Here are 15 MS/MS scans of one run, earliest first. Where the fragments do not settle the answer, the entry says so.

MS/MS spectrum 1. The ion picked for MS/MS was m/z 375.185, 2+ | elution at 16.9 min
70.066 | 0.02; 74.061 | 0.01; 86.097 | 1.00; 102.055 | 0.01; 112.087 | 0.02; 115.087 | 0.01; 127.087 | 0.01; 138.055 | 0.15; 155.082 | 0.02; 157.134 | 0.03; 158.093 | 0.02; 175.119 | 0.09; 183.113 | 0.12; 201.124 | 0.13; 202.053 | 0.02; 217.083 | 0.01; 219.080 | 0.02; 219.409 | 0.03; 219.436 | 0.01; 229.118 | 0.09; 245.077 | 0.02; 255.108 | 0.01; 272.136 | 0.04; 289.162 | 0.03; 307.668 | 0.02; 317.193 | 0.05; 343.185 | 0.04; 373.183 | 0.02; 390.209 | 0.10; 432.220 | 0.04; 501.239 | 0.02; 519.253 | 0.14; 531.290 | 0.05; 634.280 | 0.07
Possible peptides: {"AM(ox)VDAAR": "90%"}
Share of listed intensity explained: 14%; Measured neutral mass: 748.355 Da
Ions assigned:
175.119  y1
317.193  y3
531.290  y5
432.220  y4
343.185  precursor-CH4SO²⁺
219.080  b2
158.093  y1-NH3
112.087  imm(R-NH3)
155.082  b2-CH4SO

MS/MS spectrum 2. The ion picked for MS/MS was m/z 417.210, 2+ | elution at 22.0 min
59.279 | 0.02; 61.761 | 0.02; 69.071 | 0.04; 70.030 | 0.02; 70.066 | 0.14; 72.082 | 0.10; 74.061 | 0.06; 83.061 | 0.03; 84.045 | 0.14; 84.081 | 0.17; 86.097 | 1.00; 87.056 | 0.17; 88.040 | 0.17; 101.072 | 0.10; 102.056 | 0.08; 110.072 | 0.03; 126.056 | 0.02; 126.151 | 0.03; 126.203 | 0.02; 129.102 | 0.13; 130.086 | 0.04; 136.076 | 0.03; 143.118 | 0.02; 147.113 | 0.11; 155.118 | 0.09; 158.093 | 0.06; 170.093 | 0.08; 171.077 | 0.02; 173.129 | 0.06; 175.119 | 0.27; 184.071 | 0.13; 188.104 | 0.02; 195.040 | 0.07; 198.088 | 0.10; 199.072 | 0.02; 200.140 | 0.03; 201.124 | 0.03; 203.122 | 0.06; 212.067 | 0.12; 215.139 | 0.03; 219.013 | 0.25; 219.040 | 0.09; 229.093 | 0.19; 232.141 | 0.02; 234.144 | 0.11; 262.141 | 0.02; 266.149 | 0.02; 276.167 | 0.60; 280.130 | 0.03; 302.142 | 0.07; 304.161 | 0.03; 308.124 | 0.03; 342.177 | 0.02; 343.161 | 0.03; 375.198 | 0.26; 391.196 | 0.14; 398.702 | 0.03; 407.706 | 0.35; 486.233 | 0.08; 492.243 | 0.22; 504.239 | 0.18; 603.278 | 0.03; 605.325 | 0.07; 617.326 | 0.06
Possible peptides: {"NNITDTR": "99%"}
Share of listed intensity explained: 46%; Measured neutral mass: 832.405 Da
Ions assigned:
86.097  imm(L/I)
276.167  y2
175.119  y1
492.243  y4
229.093  b2
87.056  a1
88.040  imm(D)
391.196  y3
212.067  b2-NH3
605.325  y5
158.093  y1-NH3
74.061  imm(T)
215.139  int. IT
342.177  b3

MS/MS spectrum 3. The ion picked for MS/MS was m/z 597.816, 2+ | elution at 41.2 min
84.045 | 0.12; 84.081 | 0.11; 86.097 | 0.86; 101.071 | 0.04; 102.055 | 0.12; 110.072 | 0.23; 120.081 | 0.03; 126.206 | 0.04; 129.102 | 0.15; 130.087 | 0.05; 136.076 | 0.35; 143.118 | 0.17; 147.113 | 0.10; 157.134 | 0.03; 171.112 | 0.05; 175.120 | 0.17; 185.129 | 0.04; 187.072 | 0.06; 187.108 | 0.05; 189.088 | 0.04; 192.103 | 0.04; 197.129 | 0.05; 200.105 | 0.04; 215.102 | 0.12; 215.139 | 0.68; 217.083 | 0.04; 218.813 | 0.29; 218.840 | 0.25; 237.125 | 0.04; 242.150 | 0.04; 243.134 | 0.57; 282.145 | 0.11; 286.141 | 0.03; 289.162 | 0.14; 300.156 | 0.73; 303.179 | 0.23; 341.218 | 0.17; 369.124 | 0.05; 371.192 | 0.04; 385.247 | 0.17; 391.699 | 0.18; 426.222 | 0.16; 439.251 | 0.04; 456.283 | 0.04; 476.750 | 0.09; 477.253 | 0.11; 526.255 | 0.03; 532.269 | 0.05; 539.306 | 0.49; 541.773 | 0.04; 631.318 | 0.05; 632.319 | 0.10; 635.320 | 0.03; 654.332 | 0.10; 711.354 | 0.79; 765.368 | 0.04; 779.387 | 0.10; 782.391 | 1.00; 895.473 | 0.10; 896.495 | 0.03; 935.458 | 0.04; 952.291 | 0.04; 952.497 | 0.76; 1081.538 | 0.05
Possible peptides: {"LEGLAGDLHNR": "99%"}
Share of listed intensity explained: 73%; Measured neutral mass: 1193.617 Da
Ions assigned:
782.391  y7
86.097  imm(L/I)
711.354  y6
952.497  y9
300.156  b3
215.139  a2
243.134  b2
539.306  y4
110.072  imm(H)
391.699  y7²⁺
143.118  int. GL-CO
175.120  y1
426.222  y3
289.162  y2
84.045  imm(E-H2O)
102.055  imm(E)
477.253  y9²⁺ 13C
282.145  b3-H2O
654.332  y5
895.473  y8
476.750  y9²⁺
187.072  int. EG
532.269  y10-H2O²⁺
171.112  int. GL
1081.538  y10
371.192  int. EGLA
765.368  y7-NH3
242.150  int. GLA
185.129  int. LA
157.134  int. LA-CO
286.141  int. GDL

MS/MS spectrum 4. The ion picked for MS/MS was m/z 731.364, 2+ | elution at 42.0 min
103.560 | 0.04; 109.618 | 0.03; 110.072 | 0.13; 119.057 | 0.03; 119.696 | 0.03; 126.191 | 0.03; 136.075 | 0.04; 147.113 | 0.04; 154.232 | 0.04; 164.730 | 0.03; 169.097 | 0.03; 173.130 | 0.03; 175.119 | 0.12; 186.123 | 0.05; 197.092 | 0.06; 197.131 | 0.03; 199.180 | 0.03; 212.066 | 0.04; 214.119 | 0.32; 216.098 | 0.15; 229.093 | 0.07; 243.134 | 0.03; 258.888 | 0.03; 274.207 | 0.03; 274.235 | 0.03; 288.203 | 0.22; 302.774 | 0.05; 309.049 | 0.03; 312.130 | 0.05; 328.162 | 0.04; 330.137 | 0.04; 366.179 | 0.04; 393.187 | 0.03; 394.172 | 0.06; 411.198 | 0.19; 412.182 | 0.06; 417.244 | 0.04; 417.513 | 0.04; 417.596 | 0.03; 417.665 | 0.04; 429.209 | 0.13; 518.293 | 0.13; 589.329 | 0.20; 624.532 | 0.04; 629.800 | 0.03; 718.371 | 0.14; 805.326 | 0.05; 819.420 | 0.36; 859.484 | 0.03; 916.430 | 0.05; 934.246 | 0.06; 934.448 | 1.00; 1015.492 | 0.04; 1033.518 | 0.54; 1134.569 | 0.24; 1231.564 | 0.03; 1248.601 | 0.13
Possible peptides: {"VNNTVDTEATEIR": "99%"}
Share of listed intensity explained: 76%; Measured neutral mass: 1460.713 Da
Ions assigned:
934.448  y8
1033.518  y9
819.420  y7
214.119  b2
1134.569  y10
288.203  y2
589.329  y5
411.198  b4-H2O
216.098  int. NT
718.371  y6
518.293  y4
1248.601  y11
429.209  b4
175.119  y1
229.093  int. NN
412.182  b4-NH3
197.092  b2-NH3
916.430  y8-H2O
186.123  a2
417.244  y3
328.162  b3
1231.564  y11-NH3
243.134  int. EI

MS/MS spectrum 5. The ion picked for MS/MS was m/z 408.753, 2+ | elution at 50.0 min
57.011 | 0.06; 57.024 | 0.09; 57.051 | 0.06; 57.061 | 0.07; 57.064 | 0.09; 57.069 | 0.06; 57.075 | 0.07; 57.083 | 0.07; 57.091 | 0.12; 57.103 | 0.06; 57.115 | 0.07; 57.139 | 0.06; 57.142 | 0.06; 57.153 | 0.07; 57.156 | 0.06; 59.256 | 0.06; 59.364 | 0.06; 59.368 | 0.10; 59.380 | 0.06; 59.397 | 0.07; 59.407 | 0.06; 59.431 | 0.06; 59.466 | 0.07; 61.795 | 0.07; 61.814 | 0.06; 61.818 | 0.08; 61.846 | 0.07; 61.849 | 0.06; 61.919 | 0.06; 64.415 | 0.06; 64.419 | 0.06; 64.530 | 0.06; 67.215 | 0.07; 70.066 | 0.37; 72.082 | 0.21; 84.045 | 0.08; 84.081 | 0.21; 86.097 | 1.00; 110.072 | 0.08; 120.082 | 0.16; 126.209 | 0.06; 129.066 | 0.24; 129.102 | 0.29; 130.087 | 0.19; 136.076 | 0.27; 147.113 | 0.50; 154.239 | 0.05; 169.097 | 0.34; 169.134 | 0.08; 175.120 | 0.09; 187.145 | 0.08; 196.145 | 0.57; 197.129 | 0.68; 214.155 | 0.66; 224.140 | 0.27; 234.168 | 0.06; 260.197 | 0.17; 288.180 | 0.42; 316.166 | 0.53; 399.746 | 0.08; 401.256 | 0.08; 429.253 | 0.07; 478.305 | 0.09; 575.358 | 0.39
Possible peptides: {"QIPAFIK": "90%"}
Share of listed intensity explained: 55%; Measured neutral mass: 815.491 Da
Ions assigned:
86.097  imm(L/I)
214.155  a2
316.166  int. PAF
147.113  y1
288.180  y5²⁺
575.358  y5
70.066  imm(P)
169.097  int. PA
129.102  y1-H2O
224.140  b2-H2O
84.081  imm(K-NH3)
130.087  y1-NH3
260.197  y2
120.082  imm(F)
478.305  y4
84.045  imm(Q-NH3)
399.746  precursor-H2O²⁺
429.253  int. IPAF

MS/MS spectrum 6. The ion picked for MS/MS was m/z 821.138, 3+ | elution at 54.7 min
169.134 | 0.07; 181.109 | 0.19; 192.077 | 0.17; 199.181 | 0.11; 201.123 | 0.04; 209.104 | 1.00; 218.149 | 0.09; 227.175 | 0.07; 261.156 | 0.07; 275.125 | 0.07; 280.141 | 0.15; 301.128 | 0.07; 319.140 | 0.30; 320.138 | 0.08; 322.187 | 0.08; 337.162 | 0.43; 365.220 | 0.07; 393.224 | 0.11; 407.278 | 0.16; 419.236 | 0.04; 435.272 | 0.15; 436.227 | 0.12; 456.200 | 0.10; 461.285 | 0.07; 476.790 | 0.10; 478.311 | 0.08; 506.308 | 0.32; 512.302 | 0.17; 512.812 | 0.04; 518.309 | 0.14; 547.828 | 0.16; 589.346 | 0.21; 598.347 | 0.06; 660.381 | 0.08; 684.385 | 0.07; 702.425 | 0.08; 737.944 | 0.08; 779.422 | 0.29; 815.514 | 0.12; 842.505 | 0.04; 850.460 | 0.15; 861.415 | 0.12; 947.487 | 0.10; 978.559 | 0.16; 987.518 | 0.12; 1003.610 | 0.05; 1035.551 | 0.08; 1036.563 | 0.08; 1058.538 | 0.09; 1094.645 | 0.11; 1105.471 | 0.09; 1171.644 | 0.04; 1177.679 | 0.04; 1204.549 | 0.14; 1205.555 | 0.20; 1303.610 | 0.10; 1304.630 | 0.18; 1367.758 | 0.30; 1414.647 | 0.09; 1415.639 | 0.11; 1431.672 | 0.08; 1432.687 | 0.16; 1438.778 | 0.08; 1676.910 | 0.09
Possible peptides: {"IIAHAPVLHAAPVLAHAPLLHHY": "99%"}
Share of listed intensity explained: 50%; Measured neutral mass: 2460.392 Da
Ions assigned:
506.308  b5
319.140  y2
1367.758  y12
779.422  y6
589.346  int. PVLHAA
512.302  b10²⁺
547.828  b11²⁺
407.278  a4
978.559  y18²⁺
280.141  int. AHA
435.272  b4
850.460  y7
518.309  int. PVLHA
987.518  y8
815.514  b8
393.224  int. IAHA
1094.645  b11
199.181  a2
456.200  y3
476.790  b9²⁺
1058.538  y9
702.425  b7
1438.778  y13
478.311  a5
737.944  b15²⁺
322.187  int. IAH
301.128  y2-H2O
461.285  int. PLLH
227.175  b2
684.385  y12²⁺
598.347  int. PLLHH
1003.610  b20²⁺
1171.644  y10

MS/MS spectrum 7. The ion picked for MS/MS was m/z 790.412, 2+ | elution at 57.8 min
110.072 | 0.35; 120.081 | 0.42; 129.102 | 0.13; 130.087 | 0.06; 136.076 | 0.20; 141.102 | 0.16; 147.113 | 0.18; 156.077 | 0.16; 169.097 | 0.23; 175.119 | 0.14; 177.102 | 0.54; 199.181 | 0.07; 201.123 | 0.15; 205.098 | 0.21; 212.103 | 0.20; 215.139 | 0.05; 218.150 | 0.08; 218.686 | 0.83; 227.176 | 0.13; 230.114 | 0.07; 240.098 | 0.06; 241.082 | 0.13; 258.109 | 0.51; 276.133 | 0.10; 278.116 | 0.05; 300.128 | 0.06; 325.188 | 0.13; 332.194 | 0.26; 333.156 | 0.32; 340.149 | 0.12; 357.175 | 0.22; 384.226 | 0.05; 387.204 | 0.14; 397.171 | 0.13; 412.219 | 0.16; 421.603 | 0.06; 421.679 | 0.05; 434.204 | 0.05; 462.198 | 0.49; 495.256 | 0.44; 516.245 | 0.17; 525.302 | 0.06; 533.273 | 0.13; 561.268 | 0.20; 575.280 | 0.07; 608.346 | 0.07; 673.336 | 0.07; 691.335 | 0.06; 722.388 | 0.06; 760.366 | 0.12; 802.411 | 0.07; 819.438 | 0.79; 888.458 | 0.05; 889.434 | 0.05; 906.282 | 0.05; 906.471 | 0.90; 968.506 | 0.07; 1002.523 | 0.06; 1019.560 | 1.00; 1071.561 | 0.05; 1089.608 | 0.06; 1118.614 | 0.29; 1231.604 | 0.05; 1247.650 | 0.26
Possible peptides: {"GFQEVISPNIYNAK": "99%"}
Share of listed intensity explained: 72%; Measured neutral mass: 1578.809 Da
Ions assigned:
1019.560  y9
906.471  y8
819.438  y7
177.102  a2
258.109  int. QE
462.198  b4
495.256  y4
120.081  imm(F)
333.156  b3
1118.614  y10
332.194  y3
1247.650  y11
357.175  int. QEV
205.098  b2
136.076  imm(Y)
561.268  b5
212.103  int. PN
147.113  y1
412.219  int. ISPN
201.123  y2-NH3
533.273  a5
129.102  y1-H2O
325.188  int. PNI
276.133  int. FQ
218.150  y2
802.411  y7-NH3
230.114  int. QE-CO
608.346  y5
673.336  int. PNIYNA
240.098  int. QE-H2O
130.087  y1-NH3
1002.523  y9-NH3
722.388  y6
434.204  a4
889.434  y8-NH3
1231.604  b11-NH3
888.458  y8-H2O
278.116  int. YN

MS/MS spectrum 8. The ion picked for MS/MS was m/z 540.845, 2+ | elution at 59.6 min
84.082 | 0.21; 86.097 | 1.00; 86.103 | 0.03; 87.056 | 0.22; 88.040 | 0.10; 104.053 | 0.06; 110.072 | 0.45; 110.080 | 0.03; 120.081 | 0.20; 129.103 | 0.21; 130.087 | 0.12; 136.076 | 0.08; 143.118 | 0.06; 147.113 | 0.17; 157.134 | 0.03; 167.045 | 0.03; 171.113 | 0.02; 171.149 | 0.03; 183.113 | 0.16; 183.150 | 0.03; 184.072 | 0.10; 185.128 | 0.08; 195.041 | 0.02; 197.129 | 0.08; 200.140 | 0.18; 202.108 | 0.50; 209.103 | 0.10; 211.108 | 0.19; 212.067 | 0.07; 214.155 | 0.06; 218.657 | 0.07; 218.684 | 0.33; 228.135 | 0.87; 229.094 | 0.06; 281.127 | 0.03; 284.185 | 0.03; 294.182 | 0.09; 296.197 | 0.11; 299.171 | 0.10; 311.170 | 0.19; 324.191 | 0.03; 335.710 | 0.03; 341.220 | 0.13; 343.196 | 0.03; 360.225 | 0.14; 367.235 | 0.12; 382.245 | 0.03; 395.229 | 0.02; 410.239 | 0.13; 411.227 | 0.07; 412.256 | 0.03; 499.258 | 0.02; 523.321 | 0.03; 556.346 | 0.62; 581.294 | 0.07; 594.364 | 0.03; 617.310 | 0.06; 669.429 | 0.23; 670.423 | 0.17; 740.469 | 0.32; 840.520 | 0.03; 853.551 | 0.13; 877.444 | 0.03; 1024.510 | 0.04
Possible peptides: {"LNIALPVNVK": "99%"}
Share of listed intensity explained: 60%; Measured neutral mass: 1079.675 Da
Ions assigned:
86.097  imm(L/I)
228.135  b2
556.346  y5
740.469  y7
669.429  y6
87.056  imm(N)
129.103  y1-H2O
84.082  imm(K-NH3)
211.108  b2-NH3
311.170  int. PVN
200.140  a2
147.113  y1
360.225  y3
341.220  b3
410.239  int. PVNV
853.551  y8
130.087  y1-NH3
299.171  int. NIA
185.128  int. IA
197.129  int. PV
343.196  y3-NH3
157.134  int. IA-CO
412.256  b4
324.191  b3-NH3
395.229  b4-NH3

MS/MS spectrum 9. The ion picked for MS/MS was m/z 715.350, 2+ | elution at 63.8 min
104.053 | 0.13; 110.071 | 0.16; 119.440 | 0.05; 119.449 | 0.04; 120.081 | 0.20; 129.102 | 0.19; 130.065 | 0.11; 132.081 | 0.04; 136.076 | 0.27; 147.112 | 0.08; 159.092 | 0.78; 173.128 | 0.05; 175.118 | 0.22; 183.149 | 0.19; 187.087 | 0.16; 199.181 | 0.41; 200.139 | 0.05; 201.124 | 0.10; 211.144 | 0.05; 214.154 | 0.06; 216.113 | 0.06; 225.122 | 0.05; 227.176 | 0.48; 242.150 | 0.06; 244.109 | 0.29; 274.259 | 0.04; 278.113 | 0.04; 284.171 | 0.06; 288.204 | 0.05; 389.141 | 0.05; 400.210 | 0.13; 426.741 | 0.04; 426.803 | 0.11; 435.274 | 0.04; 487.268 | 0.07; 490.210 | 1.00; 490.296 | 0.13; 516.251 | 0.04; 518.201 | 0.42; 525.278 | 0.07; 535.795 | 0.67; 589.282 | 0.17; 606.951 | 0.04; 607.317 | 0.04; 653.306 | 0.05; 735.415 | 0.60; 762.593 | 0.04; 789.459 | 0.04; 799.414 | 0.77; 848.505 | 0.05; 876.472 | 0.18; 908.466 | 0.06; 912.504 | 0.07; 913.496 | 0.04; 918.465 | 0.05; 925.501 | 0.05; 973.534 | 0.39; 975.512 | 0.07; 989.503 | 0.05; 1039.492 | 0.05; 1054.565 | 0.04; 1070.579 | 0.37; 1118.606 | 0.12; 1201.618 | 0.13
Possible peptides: {"(pyro)-QYGWLPISAM(ox)HK": "90%"}
Share of listed intensity explained: 46%; Measured neutral mass: 1428.685 Da
Ions assigned:
490.210  a4
159.092  imm(W)
799.414  y7
735.415  y7-CH4SO
518.201  b4
136.076  imm(Y)
129.102  y1-H2O
589.282  y5
110.071  imm(H)
400.210  y7²⁺
104.053  imm(M)
147.112  y1
525.278  y5-CH4SO
912.504  y8
284.171  y2
653.306  int. PISAM(ox)H
516.251  int. PISAM(ox)

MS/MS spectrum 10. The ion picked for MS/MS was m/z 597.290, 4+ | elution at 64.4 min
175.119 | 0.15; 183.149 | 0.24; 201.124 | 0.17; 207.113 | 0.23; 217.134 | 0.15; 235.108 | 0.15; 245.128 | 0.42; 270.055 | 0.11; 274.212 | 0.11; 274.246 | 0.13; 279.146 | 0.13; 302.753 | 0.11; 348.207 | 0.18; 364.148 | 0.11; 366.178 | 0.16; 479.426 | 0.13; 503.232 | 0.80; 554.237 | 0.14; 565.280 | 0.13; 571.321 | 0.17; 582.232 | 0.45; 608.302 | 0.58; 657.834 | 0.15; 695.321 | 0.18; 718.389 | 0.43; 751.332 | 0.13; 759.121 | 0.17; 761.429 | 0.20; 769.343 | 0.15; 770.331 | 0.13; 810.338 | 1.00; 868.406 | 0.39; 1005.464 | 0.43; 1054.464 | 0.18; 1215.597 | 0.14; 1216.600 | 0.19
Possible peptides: {"EGFEHLDPFVPIHVENYTDK": "90%"}
Share of listed intensity explained: 62%; Measured neutral mass: 2385.131 Da
Ions assigned:
810.338  b7-H2O
503.232  y8²⁺
608.302  y10²⁺
582.232  b5-H2O
1005.464  y8
245.128  int. PF
868.406  y7
1216.600  y10 13C
1054.464  b9-H2O
695.321  b6-H2O
366.178  int. HLD
769.343  y6
657.834  y11²⁺
217.134  int. PF-CO
1215.597  y10
751.332  y6-H2O

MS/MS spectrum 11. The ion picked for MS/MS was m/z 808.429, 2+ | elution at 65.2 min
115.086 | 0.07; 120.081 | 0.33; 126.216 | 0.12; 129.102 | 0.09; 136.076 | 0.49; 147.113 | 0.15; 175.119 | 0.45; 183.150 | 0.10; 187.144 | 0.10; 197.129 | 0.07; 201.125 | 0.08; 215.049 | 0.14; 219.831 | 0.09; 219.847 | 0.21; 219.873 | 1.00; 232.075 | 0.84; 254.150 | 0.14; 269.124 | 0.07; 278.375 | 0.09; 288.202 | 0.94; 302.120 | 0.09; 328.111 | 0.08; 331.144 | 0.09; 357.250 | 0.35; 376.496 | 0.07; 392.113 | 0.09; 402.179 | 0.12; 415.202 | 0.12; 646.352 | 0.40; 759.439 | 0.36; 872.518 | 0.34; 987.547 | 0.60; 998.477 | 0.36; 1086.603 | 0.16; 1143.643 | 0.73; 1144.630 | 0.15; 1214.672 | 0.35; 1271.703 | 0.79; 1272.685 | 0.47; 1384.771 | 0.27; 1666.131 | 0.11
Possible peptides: {"AC(cam)IGAGVDLITAADIR": "99%"}
Share of listed intensity explained: 55%; Measured neutral mass: 1614.843 Da
Ions assigned:
288.202  y2
232.075  b2
1271.703  y13
1143.643  y11
987.547  y9
175.119  y1
646.352  y6
759.439  y7
1214.672  y12
872.518  y8
1384.771  y14
1086.603  y10
402.179  b4
331.144  int. C(cam)IG

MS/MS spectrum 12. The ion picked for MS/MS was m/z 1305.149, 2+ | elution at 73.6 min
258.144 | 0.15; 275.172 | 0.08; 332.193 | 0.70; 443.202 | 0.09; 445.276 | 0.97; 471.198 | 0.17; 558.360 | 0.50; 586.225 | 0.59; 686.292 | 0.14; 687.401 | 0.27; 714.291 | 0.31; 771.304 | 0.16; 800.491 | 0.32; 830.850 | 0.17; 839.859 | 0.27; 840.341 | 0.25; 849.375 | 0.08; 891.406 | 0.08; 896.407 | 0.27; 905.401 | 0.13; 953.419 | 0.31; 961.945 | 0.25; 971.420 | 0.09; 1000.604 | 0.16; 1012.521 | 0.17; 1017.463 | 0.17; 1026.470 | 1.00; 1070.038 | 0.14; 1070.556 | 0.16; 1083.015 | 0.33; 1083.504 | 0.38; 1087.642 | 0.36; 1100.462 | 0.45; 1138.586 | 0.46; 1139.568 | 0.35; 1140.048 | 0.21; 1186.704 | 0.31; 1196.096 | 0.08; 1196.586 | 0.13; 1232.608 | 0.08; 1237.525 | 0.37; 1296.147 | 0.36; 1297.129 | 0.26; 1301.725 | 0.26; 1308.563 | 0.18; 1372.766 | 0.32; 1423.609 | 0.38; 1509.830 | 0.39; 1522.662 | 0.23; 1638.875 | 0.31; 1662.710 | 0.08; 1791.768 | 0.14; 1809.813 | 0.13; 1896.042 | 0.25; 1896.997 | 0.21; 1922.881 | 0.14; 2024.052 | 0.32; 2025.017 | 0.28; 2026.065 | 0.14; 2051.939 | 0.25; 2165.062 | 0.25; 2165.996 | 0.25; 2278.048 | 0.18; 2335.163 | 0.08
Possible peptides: {"AFDHDGAGSIEHADVSSILEILGQK": "99%"}
Share of listed intensity explained: 83%; Measured neutral mass: 2608.283 Da
Ions assigned:
1026.470  b20²⁺
445.276  y4
332.193  y3
586.225  b5
558.360  y5
1138.586  y22²⁺
1100.462  b11
1509.830  y14
1423.609  b14
1237.525  b12
1087.642  y10
1296.147  precursor-H2O²⁺
1139.568  b22²⁺
1083.015  b21²⁺
2024.052  y20
1372.766  y13
800.491  y7
714.291  b7
1638.875  y15
953.419  b10-H2O
1186.704  y11
687.401  y6
839.859  b17-H2O²⁺
896.407  b18-H2O²⁺
1301.725  y12
840.341  b9-H2O
961.945  b19²⁺
2051.939  b20
1896.042  y18
1522.662  b15
1308.563  b13
471.198  b4
1012.521  y20²⁺
1017.463  b20-H2O²⁺
1000.604  y9
771.304  b8
258.144  y2-NH3
686.292  a7
1791.768  b18-H2O
1922.881  b19
1070.038  y21²⁺
905.401  b18²⁺
1809.813  b18
443.202  a4
971.420  b10
275.172  y2
2335.163  b23
1196.096  y23²⁺

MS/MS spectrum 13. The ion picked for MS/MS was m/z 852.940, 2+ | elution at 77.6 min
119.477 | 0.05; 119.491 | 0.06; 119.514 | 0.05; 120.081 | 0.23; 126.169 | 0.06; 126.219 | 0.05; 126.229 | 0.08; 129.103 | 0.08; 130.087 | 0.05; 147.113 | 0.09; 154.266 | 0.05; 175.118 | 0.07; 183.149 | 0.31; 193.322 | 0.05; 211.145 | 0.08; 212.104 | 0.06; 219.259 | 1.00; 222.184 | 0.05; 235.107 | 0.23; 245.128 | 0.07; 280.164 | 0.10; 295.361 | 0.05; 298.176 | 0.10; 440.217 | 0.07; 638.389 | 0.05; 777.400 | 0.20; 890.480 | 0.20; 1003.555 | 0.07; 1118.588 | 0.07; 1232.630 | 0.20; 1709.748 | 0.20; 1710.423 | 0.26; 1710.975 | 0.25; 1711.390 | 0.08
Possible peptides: {"DFPINDLLSATELEK": "90%"}
Share of listed intensity explained: 31%; Measured neutral mass: 1703.865 Da
Ions assigned:
120.081  imm(F)
235.107  a2
890.480  y8
1232.630  y11
777.400  y7
147.113  y1
129.103  y1-H2O
1118.588  y10
1003.555  y9
130.087  y1-NH3

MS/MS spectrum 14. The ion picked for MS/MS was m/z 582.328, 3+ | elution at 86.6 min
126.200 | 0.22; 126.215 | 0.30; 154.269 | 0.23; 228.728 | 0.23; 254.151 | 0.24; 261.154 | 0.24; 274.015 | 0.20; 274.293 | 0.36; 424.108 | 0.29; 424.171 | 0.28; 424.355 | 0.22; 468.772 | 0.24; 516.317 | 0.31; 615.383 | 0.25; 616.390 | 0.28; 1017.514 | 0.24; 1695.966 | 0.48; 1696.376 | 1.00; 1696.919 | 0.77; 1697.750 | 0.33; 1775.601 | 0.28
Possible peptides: {"LASLSTDLSEIVAALNK": "90%"}
Share of listed intensity explained: 18%; Measured neutral mass: 1743.962 Da
Ions assigned:
516.317  y5
615.383  y6
254.151  b3-H2O
1017.514  b10
261.154  y2

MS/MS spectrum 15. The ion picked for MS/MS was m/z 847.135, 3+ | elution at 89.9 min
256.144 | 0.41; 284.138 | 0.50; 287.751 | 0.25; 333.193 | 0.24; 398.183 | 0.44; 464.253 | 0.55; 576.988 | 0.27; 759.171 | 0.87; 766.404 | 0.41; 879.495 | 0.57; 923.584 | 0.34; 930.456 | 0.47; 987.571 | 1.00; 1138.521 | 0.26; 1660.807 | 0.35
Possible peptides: {"EPVGVVGQIIPWNYPLLM(ox)LAWK": "60%", "something unlisted": "40%"}
Measured neutral mass: 2538.383 Da
Ions assigned:
987.571  y8
879.495  b9
464.253  b5-H2O
398.183  int. PWN
766.404  b8
333.193  y2

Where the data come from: Sample species: Drosophila melanogaster. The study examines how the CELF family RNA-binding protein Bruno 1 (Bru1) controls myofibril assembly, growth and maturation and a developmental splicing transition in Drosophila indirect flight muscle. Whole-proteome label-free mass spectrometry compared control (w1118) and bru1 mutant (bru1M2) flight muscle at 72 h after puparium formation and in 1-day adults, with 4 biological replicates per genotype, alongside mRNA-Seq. Experimental condition: material: flight muscle. Digestion protease: trypsin. Fragment spectra were generated by HCD and measured on Q Exactive HF.